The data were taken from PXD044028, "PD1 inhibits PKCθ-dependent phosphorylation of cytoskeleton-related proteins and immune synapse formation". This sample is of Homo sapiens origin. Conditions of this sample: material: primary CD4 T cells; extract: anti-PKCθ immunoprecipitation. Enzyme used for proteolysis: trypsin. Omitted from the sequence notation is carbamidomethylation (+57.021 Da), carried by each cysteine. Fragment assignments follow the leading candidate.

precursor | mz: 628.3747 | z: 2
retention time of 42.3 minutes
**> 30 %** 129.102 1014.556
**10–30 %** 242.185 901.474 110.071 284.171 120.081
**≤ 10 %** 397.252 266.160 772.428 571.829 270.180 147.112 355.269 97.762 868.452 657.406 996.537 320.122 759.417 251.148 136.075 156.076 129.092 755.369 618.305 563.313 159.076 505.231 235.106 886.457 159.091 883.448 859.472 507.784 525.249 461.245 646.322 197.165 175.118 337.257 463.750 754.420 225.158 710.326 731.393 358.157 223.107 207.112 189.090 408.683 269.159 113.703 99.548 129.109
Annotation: 147.112: y1; 284.171: y2; 397.252: y3; 657.406: y5; 772.428: y6; 901.474: y7; 1014.556: y8; 507.784: y8 2+; 571.829: y9 2+; 242.185: b2; 355.269: b3; 129.102: y1-H2O; 266.160: y2-H2O; 754.420: y6-H2O; 563.313: y9-NH3 2+; 225.158: b2-NH3; 337.257: b3-H2O; 251.148: int(LH); 358.157: int(IED); 110.071: imm(H); 120.081: imm(F)
Assignment: LKIEDFILHK [very strong]
Elemental formula: C60H98N14O15; Monoisotopic mass: 1254.7336 Da; Neutral mass: 1254.735 Da